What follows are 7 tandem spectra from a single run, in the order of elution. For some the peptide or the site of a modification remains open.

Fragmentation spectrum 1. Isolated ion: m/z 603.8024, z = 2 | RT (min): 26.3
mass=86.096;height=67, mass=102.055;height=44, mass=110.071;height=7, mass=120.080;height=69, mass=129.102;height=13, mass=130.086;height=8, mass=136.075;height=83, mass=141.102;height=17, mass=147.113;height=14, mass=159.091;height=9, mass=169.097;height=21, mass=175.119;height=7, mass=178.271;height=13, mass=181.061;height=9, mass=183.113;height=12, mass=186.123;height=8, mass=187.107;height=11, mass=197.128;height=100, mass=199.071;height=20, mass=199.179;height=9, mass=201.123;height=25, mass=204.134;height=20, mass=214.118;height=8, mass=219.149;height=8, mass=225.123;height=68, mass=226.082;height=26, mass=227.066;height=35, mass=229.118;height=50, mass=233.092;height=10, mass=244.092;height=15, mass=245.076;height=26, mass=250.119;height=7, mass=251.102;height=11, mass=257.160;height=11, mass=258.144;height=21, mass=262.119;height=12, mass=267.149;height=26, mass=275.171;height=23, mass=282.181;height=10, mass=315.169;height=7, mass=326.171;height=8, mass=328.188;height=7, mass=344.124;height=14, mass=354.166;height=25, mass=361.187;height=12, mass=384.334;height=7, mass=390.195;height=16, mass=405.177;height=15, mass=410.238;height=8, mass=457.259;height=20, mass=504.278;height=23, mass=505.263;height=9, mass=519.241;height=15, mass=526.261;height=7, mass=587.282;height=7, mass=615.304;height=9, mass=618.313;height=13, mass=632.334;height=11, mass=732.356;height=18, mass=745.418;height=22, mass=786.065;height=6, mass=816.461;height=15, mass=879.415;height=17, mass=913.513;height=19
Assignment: IDVFNVEDQK (confident, 99%)
Theoretical neutral mass: 1205.5928 Da | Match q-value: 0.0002 | Species: Homo sapiens
Interpreted peaks:
mass=86.096;height=67 <immonium L/I>, mass=102.055;height=44 <immonium E>, mass=110.071;height=7 <n/a>, mass=120.080;height=69 <immonium F>, mass=129.102;height=13 <y(1)-H2O>, mass=130.086;height=8 <y(1)-NH3>, mass=136.075;height=83 <n/a>, mass=141.102;height=17 <n/a>, mass=147.113;height=14 <y(1)>, mass=159.091;height=9 <n/a>, mass=169.097;height=21 <n/a>, mass=175.119;height=7 <n/a>, mass=178.271;height=13 <n/a>, mass=181.061;height=9 <n/a>, mass=183.113;height=12 <n/a>, mass=186.123;height=8 <n/a>, mass=187.107;height=11 <n/a>, mass=197.128;height=100 <n/a>, mass=199.071;height=20 <n/a>, mass=199.179;height=9 <n/a>, mass=201.123;height=25 <a(2)>, mass=204.134;height=20 <n/a>, mass=214.118;height=8 <n/a>, mass=219.149;height=8 <n/a>, mass=225.123;height=68 <n/a>, mass=226.082;height=26 <n/a>, mass=227.066;height=35 <n/a>, mass=229.118;height=50 <b(2)>, mass=233.092;height=10 <n/a>, mass=244.092;height=15 <n/a>, mass=245.076;height=26 <n/a>, mass=250.119;height=7 <n/a>, mass=251.102;height=11 <n/a>, mass=257.160;height=11 <y(2)-H2O>, mass=258.144;height=21 <y(2)-NH3>, mass=262.119;height=12 <n/a>, mass=267.149;height=26 <n/a>, mass=275.171;height=23 <y(2)>, mass=282.181;height=10 <n/a>, mass=315.169;height=7 <n/a>, mass=326.171;height=8 <n/a>, mass=328.188;height=7 <b(3)>, mass=344.124;height=14 <n/a>, mass=354.166;height=25 <n/a>, mass=361.187;height=12 <int. VFN>, mass=384.334;height=7 <n/a>, mass=390.195;height=16 <y(3)>, mass=405.177;height=15 <n/a>, mass=410.238;height=8 <n/a>, mass=457.259;height=20 <n/a>, mass=504.278;height=23 <n/a>, mass=505.263;height=9 <n/a>, mass=519.241;height=15 <y(4)>, mass=526.261;height=7 <n/a>, mass=587.282;height=7 <n/a>, mass=615.304;height=9 <n/a>, mass=618.313;height=13 <y(5)>, mass=632.334;height=11 <n/a>, mass=732.356;height=18 <y(6)>, mass=745.418;height=22 <n/a>, mass=786.065;height=6 <n/a>, mass=816.461;height=15 <n/a>, mass=879.415;height=17 <y(7)>, mass=913.513;height=19 <n/a>

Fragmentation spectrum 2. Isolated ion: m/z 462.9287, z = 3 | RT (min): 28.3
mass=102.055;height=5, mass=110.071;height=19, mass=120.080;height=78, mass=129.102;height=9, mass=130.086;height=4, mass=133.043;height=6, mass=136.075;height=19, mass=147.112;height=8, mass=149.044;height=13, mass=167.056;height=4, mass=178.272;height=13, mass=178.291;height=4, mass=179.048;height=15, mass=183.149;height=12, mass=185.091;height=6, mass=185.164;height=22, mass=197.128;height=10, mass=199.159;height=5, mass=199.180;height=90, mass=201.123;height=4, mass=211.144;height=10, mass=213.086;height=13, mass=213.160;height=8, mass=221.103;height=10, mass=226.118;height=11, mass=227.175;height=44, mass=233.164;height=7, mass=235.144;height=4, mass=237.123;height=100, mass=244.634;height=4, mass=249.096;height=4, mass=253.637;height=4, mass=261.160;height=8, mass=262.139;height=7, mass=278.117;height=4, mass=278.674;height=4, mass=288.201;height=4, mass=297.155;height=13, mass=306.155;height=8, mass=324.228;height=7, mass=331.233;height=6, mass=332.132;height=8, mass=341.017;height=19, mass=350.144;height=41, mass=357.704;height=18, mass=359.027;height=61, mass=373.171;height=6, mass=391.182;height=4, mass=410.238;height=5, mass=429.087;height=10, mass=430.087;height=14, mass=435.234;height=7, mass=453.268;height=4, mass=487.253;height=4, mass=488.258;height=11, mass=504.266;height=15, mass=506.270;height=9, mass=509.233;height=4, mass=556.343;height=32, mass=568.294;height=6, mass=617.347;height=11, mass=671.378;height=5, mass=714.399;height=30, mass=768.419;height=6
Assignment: PAHLSLPDPQALK (likely, 80%) / anything else (unlikely, 20%)
Interpreted peaks:
mass=102.055;height=5 <n/a>, mass=110.071;height=19 <immonium H>, mass=120.080;height=78 <n/a>, mass=129.102;height=9 <y(1)-H2O>, mass=130.086;height=4 <y(1)-NH3>, mass=133.043;height=6 <n/a>, mass=136.075;height=19 <n/a>, mass=147.112;height=8 <y(1)>, mass=149.044;height=13 <n/a>, mass=167.056;height=4 <n/a>, mass=178.272;height=13 <n/a>, mass=178.291;height=4 <n/a>, mass=179.048;height=15 <n/a>, mass=183.149;height=12 <n/a>, mass=185.091;height=6 <n/a>, mass=185.164;height=22 <n/a>, mass=197.128;height=10 <n/a>, mass=199.159;height=5 <n/a>, mass=199.180;height=90 <n/a>, mass=201.123;height=4 <n/a>, mass=211.144;height=10 <n/a>, mass=213.086;height=13 <n/a>, mass=213.160;height=8 <n/a>, mass=221.103;height=10 <n/a>, mass=226.118;height=11 <n/a>, mass=227.175;height=44 <n/a>, mass=233.164;height=7 <n/a>, mass=235.144;height=4 <n/a>, mass=237.123;height=100 <n/a>, mass=244.634;height=4 <b(5)-H2O++>, mass=249.096;height=4 <n/a>, mass=253.637;height=4 <b(5)++>, mass=261.160;height=8 <n/a>, mass=262.139;height=7 <n/a>, mass=278.117;height=4 <n/a>, mass=278.674;height=4 <y(5)++>, mass=288.201;height=4 <n/a>, mass=297.155;height=13 <n/a>, mass=306.155;height=8 <b(3)>, mass=324.228;height=7 <n/a>, mass=331.233;height=6 <y(3)>, mass=332.132;height=8 <n/a>, mass=341.017;height=19 <n/a>, mass=350.144;height=41 <n/a>, mass=357.704;height=18 <n/a>, mass=359.027;height=61 <n/a>, mass=373.171;height=6 <n/a>, mass=391.182;height=4 <n/a>, mass=410.238;height=5 <n/a>, mass=429.087;height=10 <n/a>, mass=430.087;height=14 <n/a>, mass=435.234;height=7 <n/a>, mass=453.268;height=4 <n/a>, mass=487.253;height=4 <n/a>, mass=488.258;height=11 <b(5)-H2O>, mass=504.266;height=15 <n/a>, mass=506.270;height=9 <b(5)>, mass=509.233;height=4 <n/a>, mass=556.343;height=32 <y(5)>, mass=568.294;height=6 <n/a>, mass=617.347;height=11 <n/a>, mass=671.378;height=5 <n/a>, mass=714.399;height=30 <n/a>, mass=768.419;height=6 <y(7)>

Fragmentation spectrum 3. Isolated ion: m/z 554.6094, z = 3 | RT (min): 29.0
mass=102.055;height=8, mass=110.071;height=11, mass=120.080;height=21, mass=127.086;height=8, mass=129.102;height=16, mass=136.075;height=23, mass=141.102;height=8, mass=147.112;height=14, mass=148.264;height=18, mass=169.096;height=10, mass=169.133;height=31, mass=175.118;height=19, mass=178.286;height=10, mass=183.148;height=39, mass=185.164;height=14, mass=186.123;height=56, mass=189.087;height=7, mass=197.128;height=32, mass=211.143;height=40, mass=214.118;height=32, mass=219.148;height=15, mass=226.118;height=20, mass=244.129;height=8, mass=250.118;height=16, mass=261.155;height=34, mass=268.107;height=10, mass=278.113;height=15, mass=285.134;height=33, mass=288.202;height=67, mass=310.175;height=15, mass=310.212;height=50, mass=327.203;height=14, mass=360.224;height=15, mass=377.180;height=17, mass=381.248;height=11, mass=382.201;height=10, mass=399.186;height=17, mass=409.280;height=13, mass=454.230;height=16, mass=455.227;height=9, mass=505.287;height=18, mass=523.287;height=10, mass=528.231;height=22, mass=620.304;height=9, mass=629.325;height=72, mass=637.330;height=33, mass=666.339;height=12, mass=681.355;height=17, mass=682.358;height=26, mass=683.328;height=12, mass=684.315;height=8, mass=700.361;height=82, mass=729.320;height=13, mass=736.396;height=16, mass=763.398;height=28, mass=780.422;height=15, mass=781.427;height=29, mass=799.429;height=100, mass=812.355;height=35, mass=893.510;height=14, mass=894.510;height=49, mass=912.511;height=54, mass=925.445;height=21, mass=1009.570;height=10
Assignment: APYQGPDAVPGALDYK (likely, 80%) / anything else (unlikely, 20%)
Interpreted peaks:
mass=102.055;height=8 <n/a>, mass=110.071;height=11 <n/a>, mass=120.080;height=21 <n/a>, mass=127.086;height=8 <n/a>, mass=129.102;height=16 <y(1)-H2O>, mass=136.075;height=23 <immonium Y>, mass=141.102;height=8 <a(2)>, mass=147.112;height=14 <y(1)>, mass=148.264;height=18 <n/a>, mass=169.096;height=10 <b(2)>, mass=169.133;height=31 <n/a>, mass=175.118;height=19 <n/a>, mass=178.286;height=10 <n/a>, mass=183.148;height=39 <n/a>, mass=185.164;height=14 <n/a>, mass=186.123;height=56 <n/a>, mass=189.087;height=7 <n/a>, mass=197.128;height=32 <n/a>, mass=211.143;height=40 <n/a>, mass=214.118;height=32 <n/a>, mass=219.148;height=15 <n/a>, mass=226.118;height=20 <n/a>, mass=244.129;height=8 <n/a>, mass=250.118;height=16 <n/a>, mass=261.155;height=34 <n/a>, mass=268.107;height=10 <n/a>, mass=278.113;height=15 <n/a>, mass=285.134;height=33 <n/a>, mass=288.202;height=67 <n/a>, mass=310.175;height=15 <y(2)>, mass=310.212;height=50 <n/a>, mass=327.203;height=14 <n/a>, mass=360.224;height=15 <n/a>, mass=377.180;height=17 <n/a>, mass=381.248;height=11 <n/a>, mass=382.201;height=10 <y(7)++>, mass=399.186;height=17 <n/a>, mass=409.280;height=13 <n/a>, mass=454.230;height=16 <n/a>, mass=455.227;height=9 <n/a>, mass=505.287;height=18 <n/a>, mass=523.287;height=10 <n/a>, mass=528.231;height=22 <n/a>, mass=620.304;height=9 <n/a>, mass=629.325;height=72 <n/a>, mass=637.330;height=33 <n/a>, mass=666.339;height=12 <y(6)>, mass=681.355;height=17 <n/a>, mass=682.358;height=26 <n/a>, mass=683.328;height=12 <n/a>, mass=684.315;height=8 <n/a>, mass=700.361;height=82 <n/a>, mass=729.320;height=13 <b(7)>, mass=736.396;height=16 <n/a>, mass=763.398;height=28 <y(7)>, mass=780.422;height=15 <n/a>, mass=781.427;height=29 <n/a>, mass=799.429;height=100 <n/a>, mass=812.355;height=35 <n/a>, mass=893.510;height=14 <n/a>, mass=894.510;height=49 <n/a>, mass=912.511;height=54 <n/a>, mass=925.445;height=21 <n/a>, mass=1009.570;height=10 <n/a>

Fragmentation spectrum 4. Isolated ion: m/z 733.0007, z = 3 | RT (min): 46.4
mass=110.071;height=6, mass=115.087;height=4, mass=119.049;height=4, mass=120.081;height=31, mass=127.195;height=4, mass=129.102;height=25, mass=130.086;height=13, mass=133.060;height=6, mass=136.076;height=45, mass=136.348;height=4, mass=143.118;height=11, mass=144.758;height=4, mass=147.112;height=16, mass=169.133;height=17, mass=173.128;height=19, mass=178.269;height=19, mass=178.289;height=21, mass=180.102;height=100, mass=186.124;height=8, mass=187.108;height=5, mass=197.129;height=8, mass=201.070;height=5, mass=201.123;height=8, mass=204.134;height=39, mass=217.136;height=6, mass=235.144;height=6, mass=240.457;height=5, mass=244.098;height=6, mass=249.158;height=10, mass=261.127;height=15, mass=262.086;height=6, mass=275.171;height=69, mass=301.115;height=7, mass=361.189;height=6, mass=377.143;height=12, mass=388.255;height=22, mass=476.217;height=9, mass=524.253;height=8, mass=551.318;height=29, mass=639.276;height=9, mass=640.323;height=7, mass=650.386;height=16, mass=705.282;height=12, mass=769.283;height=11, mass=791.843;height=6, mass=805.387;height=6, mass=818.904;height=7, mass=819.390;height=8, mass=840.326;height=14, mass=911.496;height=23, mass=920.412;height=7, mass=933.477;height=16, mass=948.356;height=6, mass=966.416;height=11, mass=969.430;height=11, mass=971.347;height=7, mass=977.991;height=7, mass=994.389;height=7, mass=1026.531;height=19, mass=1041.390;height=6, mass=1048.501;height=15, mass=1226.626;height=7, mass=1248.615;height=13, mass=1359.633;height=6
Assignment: IM(+15.99)NGEADAMSLDGGFVYIAGK + a sodium ion in place of a proton (+21.982 Da) (site open) (probable, 90%)
Species: Homo sapiens
Interpreted peaks:
mass=110.071;height=6 <n/a>, mass=115.087;height=4 <n/a>, mass=119.049;height=4 <n/a>, mass=120.081;height=31 <immonium F>, mass=127.195;height=4 <n/a>, mass=129.102;height=25 <y(1)-H2O>, mass=130.086;height=13 <y(1)-NH3>, mass=133.060;height=6 <n/a>, mass=136.076;height=45 <immonium Y>, mass=136.348;height=4 <n/a>, mass=143.118;height=11 <n/a>, mass=144.758;height=4 <n/a>, mass=147.112;height=16 <y(1)>, mass=169.133;height=17 <n/a>, mass=173.128;height=19 <int. SL-CO>, mass=178.269;height=19 <n/a>, mass=178.289;height=21 <n/a>, mass=180.102;height=100 <n/a>, mass=186.124;height=8 <y(2)-H2O>, mass=187.108;height=5 <y(2)-NH3>, mass=197.129;height=8 <b(2)-CH4SO>, mass=201.070;height=5 <n/a>, mass=201.123;height=8 <int. SL>, mass=204.134;height=39 <y(2)>, mass=217.136;height=6 <n/a>, mass=235.144;height=6 <n/a>, mass=240.457;height=5 <n/a>, mass=244.098;height=6 <n/a>, mass=249.158;height=10 <n/a>, mass=261.127;height=15 <b(2)>, mass=262.086;height=6 <int. M(+15.99)N>, mass=275.171;height=69 <y(3)>, mass=301.115;height=7 <n/a>, mass=361.189;height=6 <int. GGFV>, mass=377.143;height=12 <int. DGGF>, mass=388.255;height=22 <y(4)>, mass=476.217;height=9 <n/a>, mass=524.253;height=8 <n/a>, mass=551.318;height=29 <y(5)>, mass=639.276;height=9 <n/a>, mass=640.323;height=7 <n/a>, mass=650.386;height=16 <y(6)>, mass=705.282;height=12 <b(7)-CH4SO>, mass=769.283;height=11 <b(7)>, mass=791.843;height=6 <n/a>, mass=805.387;height=6 <n/a>, mass=818.904;height=7 <n/a>, mass=819.390;height=8 <n/a>, mass=840.326;height=14 <b(8)>, mass=911.496;height=23 <y(9)>, mass=920.412;height=7 <n/a>, mass=933.477;height=16 <n/a>, mass=948.356;height=6 <n/a>, mass=966.416;height=11 <n/a>, mass=969.430;height=11 <n/a>, mass=971.347;height=7 <b(9)>, mass=977.991;height=7 <n/a>, mass=994.389;height=7 <b(10)-CH4SO>, mass=1026.531;height=19 <y(10)>, mass=1041.390;height=6 <n/a>, mass=1048.501;height=15 <n/a>, mass=1226.626;height=7 <y(12)>, mass=1248.615;height=13 <n/a>, mass=1359.633;height=6 <n/a>

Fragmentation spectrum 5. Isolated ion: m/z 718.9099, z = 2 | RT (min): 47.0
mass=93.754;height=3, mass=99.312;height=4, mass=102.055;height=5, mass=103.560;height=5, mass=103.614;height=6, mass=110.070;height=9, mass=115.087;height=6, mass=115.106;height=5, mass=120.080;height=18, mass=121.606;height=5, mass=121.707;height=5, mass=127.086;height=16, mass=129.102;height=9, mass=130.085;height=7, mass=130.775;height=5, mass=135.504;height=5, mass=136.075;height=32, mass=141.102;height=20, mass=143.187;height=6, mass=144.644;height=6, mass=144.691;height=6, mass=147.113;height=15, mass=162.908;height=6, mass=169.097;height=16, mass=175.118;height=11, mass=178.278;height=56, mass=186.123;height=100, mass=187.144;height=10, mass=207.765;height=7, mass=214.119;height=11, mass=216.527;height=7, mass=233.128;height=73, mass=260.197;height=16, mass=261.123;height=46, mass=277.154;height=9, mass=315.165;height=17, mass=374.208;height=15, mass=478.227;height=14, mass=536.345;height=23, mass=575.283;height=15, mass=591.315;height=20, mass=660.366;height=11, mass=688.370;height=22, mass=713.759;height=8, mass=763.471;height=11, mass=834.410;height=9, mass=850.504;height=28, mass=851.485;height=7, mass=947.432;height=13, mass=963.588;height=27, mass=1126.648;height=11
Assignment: NVPYISNIYLIK (confident, 99%)
Theoretical neutral mass: 1435.8075 Da | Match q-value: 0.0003 | Species: Homo sapiens
Interpreted peaks:
mass=93.754;height=3 <n/a>, mass=99.312;height=4 <n/a>, mass=102.055;height=5 <n/a>, mass=103.560;height=5 <n/a>, mass=103.614;height=6 <n/a>, mass=110.070;height=9 <n/a>, mass=115.087;height=6 <n/a>, mass=115.106;height=5 <n/a>, mass=120.080;height=18 <n/a>, mass=121.606;height=5 <n/a>, mass=121.707;height=5 <n/a>, mass=127.086;height=16 <n/a>, mass=129.102;height=9 <y(1)-H2O>, mass=130.085;height=7 <y(1)-NH3>, mass=130.775;height=5 <n/a>, mass=135.504;height=5 <n/a>, mass=136.075;height=32 <immonium Y>, mass=141.102;height=20 <n/a>, mass=143.187;height=6 <n/a>, mass=144.644;height=6 <n/a>, mass=144.691;height=6 <n/a>, mass=147.113;height=15 <y(1)>, mass=162.908;height=6 <n/a>, mass=169.097;height=16 <n/a>, mass=175.118;height=11 <n/a>, mass=178.278;height=56 <n/a>, mass=186.123;height=100 <a(2)>, mass=187.144;height=10 <n/a>, mass=207.765;height=7 <n/a>, mass=214.119;height=11 <b(2)>, mass=216.527;height=7 <n/a>, mass=233.128;height=73 <n/a>, mass=260.197;height=16 <y(2)>, mass=261.123;height=46 <n/a>, mass=277.154;height=9 <n/a>, mass=315.165;height=17 <int. ISN>, mass=374.208;height=15 <int. PYI>, mass=478.227;height=14 <int. YISN>, mass=536.345;height=23 <y(4)>, mass=575.283;height=15 <int. PYISN>, mass=591.315;height=20 <n/a>, mass=660.366;height=11 <n/a>, mass=688.370;height=22 <int. PYISNI>, mass=713.759;height=8 <n/a>, mass=763.471;height=11 <y(6)>, mass=834.410;height=9 <n/a>, mass=850.504;height=28 <y(7)>, mass=851.485;height=7 <n/a>, mass=947.432;height=13 <n/a>, mass=963.588;height=27 <y(8)>, mass=1126.648;height=11 <y(9)>

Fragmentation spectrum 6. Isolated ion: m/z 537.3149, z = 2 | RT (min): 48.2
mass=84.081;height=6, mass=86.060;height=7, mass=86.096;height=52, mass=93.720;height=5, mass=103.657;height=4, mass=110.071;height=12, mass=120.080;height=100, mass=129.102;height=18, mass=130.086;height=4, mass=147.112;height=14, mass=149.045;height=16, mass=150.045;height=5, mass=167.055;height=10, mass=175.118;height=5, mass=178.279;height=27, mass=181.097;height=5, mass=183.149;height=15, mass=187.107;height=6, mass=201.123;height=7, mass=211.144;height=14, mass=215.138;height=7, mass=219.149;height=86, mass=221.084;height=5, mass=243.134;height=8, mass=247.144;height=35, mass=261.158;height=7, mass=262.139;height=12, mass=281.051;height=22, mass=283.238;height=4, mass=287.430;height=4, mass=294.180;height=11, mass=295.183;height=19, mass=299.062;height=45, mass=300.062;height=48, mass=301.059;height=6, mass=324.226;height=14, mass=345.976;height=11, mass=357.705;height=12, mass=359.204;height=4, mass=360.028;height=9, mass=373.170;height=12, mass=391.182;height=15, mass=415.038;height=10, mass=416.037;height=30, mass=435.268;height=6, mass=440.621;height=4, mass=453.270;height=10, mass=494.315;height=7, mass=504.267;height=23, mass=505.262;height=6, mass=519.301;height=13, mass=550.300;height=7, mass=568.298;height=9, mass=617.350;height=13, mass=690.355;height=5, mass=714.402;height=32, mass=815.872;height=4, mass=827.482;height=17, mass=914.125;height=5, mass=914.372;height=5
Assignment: FVLPLLEDK (confident, 99%)
Theoretical neutral mass: 1072.6168 Da | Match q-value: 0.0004 | Species: Homo sapiens
Interpreted peaks:
mass=84.081;height=6 <immonium K-NH3>, mass=86.060;height=7 <n/a>, mass=86.096;height=52 <immonium L/I>, mass=93.720;height=5 <n/a>, mass=103.657;height=4 <n/a>, mass=110.071;height=12 <n/a>, mass=120.080;height=100 <immonium F>, mass=129.102;height=18 <y(1)-H2O>, mass=130.086;height=4 <y(1)-NH3>, mass=147.112;height=14 <y(1)>, mass=149.045;height=16 <n/a>, mass=150.045;height=5 <n/a>, mass=167.055;height=10 <n/a>, mass=175.118;height=5 <n/a>, mass=178.279;height=27 <n/a>, mass=181.097;height=5 <n/a>, mass=183.149;height=15 <int. LP-CO>, mass=187.107;height=6 <n/a>, mass=201.123;height=7 <n/a>, mass=211.144;height=14 <int. LP>, mass=215.138;height=7 <int. LE-CO>, mass=219.149;height=86 <a(2)>, mass=221.084;height=5 <n/a>, mass=243.134;height=8 <int. LE>, mass=247.144;height=35 <b(2)>, mass=261.158;height=7 <n/a>, mass=262.139;height=12 <y(2)>, mass=281.051;height=22 <n/a>, mass=283.238;height=4 <n/a>, mass=287.430;height=4 <n/a>, mass=294.180;height=11 <n/a>, mass=295.183;height=19 <n/a>, mass=299.062;height=45 <n/a>, mass=300.062;height=48 <n/a>, mass=301.059;height=6 <n/a>, mass=324.226;height=14 <int. LPL>, mass=345.976;height=11 <n/a>, mass=357.705;height=12 <y(6)++>, mass=359.204;height=4 <n/a>, mass=360.028;height=9 <n/a>, mass=373.170;height=12 <y(3)-H2O>, mass=391.182;height=15 <y(3)>, mass=415.038;height=10 <n/a>, mass=416.037;height=30 <n/a>, mass=435.268;height=6 <n/a>, mass=440.621;height=4 <n/a>, mass=453.270;height=10 <int. PLLE>, mass=494.315;height=7 <n/a>, mass=504.267;height=23 <y(4)>, mass=505.262;height=6 <n/a>, mass=519.301;height=13 <n/a>, mass=550.300;height=7 <n/a>, mass=568.298;height=9 <int. PLLED>, mass=617.350;height=13 <y(5)>, mass=690.355;height=5 <n/a>, mass=714.402;height=32 <y(6)>, mass=815.872;height=4 <n/a>, mass=827.482;height=17 <y(7)>, mass=914.125;height=5 <n/a>, mass=914.372;height=5 <n/a>

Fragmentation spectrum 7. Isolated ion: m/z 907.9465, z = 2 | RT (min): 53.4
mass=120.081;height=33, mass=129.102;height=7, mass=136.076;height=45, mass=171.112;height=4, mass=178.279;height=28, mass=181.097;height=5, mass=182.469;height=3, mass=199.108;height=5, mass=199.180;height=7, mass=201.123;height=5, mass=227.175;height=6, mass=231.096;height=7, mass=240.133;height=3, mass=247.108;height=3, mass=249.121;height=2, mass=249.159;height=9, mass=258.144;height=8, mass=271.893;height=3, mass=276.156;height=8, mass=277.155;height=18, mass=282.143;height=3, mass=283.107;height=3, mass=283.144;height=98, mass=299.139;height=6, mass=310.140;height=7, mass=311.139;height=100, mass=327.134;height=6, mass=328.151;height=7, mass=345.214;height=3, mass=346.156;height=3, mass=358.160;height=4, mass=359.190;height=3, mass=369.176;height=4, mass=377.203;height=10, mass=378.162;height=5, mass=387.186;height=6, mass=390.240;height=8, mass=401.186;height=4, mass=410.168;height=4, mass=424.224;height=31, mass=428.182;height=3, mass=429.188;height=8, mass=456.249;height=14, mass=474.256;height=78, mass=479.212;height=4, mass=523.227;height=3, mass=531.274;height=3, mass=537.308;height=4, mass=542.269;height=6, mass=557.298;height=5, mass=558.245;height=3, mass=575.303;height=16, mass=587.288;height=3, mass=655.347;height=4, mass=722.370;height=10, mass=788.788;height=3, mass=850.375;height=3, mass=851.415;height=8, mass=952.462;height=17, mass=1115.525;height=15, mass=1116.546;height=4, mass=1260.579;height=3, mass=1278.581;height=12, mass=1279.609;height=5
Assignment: FYLLYYTEFTPTEK (confident, 99%)
Theoretical neutral mass: 1813.8815 Da | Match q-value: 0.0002 | Species: Homo sapiens
Interpreted peaks:
mass=120.081;height=33 <immonium F>, mass=129.102;height=7 <y(1)-H2O>, mass=136.076;height=45 <immonium Y>, mass=171.112;height=4 <int. TP-CO>, mass=178.279;height=28 <n/a>, mass=181.097;height=5 <int. TP-H2O>, mass=182.469;height=3 <n/a>, mass=199.108;height=5 <int. TP>, mass=199.180;height=7 <int. LL-CO>, mass=201.123;height=5 <n/a>, mass=227.175;height=6 <int. LL>, mass=231.096;height=7 <int. TE>, mass=240.133;height=3 <n/a>, mass=247.108;height=3 <n/a>, mass=249.121;height=2 <int. FT>, mass=249.159;height=9 <int. YL-CO>, mass=258.144;height=8 <y(2)-H2O>, mass=271.893;height=3 <n/a>, mass=276.156;height=8 <y(2)>, mass=277.155;height=18 <int. YL>, mass=282.143;height=3 <n/a>, mass=283.107;height=3 <n/a>, mass=283.144;height=98 <a(2)>, mass=299.139;height=6 <int. YY-CO>, mass=310.140;height=7 <int. PTE-H2O>, mass=311.139;height=100 <b(2)>, mass=327.134;height=6 <int. YY>, mass=328.151;height=7 <int. PTE>, mass=345.214;height=3 <n/a>, mass=346.156;height=3 <n/a>, mass=358.160;height=4 <n/a>, mass=359.190;height=3 <y(3)-H2O>, mass=369.176;height=4 <n/a>, mass=377.203;height=10 <y(3)>, mass=378.162;height=5 <n/a>, mass=387.186;height=6 <n/a>, mass=390.240;height=8 <int. YLL>, mass=401.186;height=4 <n/a>, mass=410.168;height=4 <int. YYT-H2O>, mass=424.224;height=31 <b(3)>, mass=428.182;height=3 <int. YYT>, mass=429.188;height=8 <n/a>, mass=456.249;height=14 <y(4)-H2O>, mass=474.256;height=78 <y(4)>, mass=479.212;height=4 <int. TEFT>, mass=523.227;height=3 <n/a>, mass=531.274;height=3 <n/a>, mass=537.308;height=4 <b(4)>, mass=542.269;height=6 <n/a>, mass=557.298;height=5 <y(5)-H2O>, mass=558.245;height=3 <n/a>, mass=575.303;height=16 <y(5)>, mass=587.288;height=3 <n/a>, mass=655.347;height=4 <n/a>, mass=722.370;height=10 <y(6)>, mass=788.788;height=3 <n/a>, mass=850.375;height=3 <n/a>, mass=851.415;height=8 <y(7)>, mass=952.462;height=17 <y(8)>, mass=1115.525;height=15 <y(9)>, mass=1116.546;height=4 <n/a>, mass=1260.579;height=3 <y(10)-H2O>, mass=1278.581;height=12 <y(10)>, mass=1279.609;height=5 <n/a>

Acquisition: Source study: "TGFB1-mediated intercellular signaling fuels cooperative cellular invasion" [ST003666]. The biological source of the sample is Homo sapiens. The study asks how leader and follower cell subpopulations, isolated from a collectively invading cancer cell population by image-guided selection (SaGA), communicate during cooperative invasion. Conditioned media from the two subpopulations were compared by label-free proteomics to define differences in their secreted proteins. Conditions of this sample: material: conditioned medium; strain: follower subpopulation. Digestion enzyme: trypsin. Precursors were fragmented using HCD; instrument: Thermo Orbitrap Fusion Lumos Tribrid.